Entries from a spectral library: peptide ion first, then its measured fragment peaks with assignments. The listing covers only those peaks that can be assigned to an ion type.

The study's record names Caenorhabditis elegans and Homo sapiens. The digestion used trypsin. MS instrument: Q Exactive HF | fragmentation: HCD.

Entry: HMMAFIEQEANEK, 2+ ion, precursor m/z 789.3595
110.072 ... 1000 imm. H
120.081 ... 324 imm. F
129.102 ... 289 y1-18
130.086 ... 145 y1-17
147.113 ... 233 y1
241.112 ... 226 a2
258.144 ... 138 y2-18
269.106 ... 821 b2
382.136 ... 425 b3-18
390.198 ... 156 y3
400.144 ... 132 b3
461.236 ... 222 y4
471.184 ... 199 b4
590.274 ... 154 y5
618.248 ... 126 b5
731.340 ... 153 b6
847.378 ... 107 y7
960.467 ... 124 y8
1107.531 ... 110 y9
1178.570 ... 162 y10
1309.606 ... 235 y11
1440.636 ... 110 y12
Probability: 0.99

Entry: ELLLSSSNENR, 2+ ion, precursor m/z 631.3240
102.055 ... 196 a1
173.128 ... 157 int(LS-28)
175.119 ... 329 y1
183.113 ... 117 int(LS-18)
199.180 ... 239 int(LL-28)
201.122 ... 161 int(LS)
215.139 ... 805 a2
225.124 ... 151 b2-18
227.176 ... 120 int(LL)
243.134 ... 846 b2
289.162 ... 136 y2
338.207 ... 140 b3-18
356.219 ... 249 b3
619.274 ... 139 y5
706.313 ... 322 y6
793.346 ... 1000 y7
906.426 ... 552 y8
1019.514 ... 297 y9
Probability: 0.99

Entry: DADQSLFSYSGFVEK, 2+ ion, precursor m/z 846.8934
120.081 ... 1000 imm. F
129.103 ... 513 y1-18
130.087 ... 411 y1-17
136.076 ... 784 imm. Y
147.113 ... 699 y1
159.076 ... 538 a2
173.129 ... 243 int(SL-28)
183.113 ... 178 int(SL-18)
187.071 ... 633 b2
198.088 ... 209 int(QS-18)
201.123 ... 288 int(SL)
216.099 ... 240 int(QS)
235.108 ... 357 int(FS)
244.093 ... 558 int(DQ)
258.144 ... 303 y2-18
276.156 ... 268 y2
292.130 ... 181 int(SGF)
302.097 ... 419 b3
348.193 ... 287 int(SLF)
375.224 ... 360 y3
499.176 ... 204 b5-18
579.315 ... 300 y5
666.349 ... 344 y6
829.416 ... 248 y7
916.448 ... 604 y8
1063.511 ... 815 y9
1176.583 ... 220 y10
1263.632 ... 277 y11
Probability: 0.99

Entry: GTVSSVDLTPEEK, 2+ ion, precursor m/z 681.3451
129.103 ... 415 y1-18
130.087 ... 188 y1-17
147.113 ... 379 y1
159.077 ... 245 b2
240.134 ... 510 b3-18
258.145 ... 277 b3
276.157 ... 209 y2
356.146 ... 165 int(PEE)
502.252 ... 1000 y4
603.296 ... 240 y5
831.410 ... 244 y7
930.479 ... 153 y8
957.478 ... 152 b10
1104.548 ... 282 y10
Probability: 0.99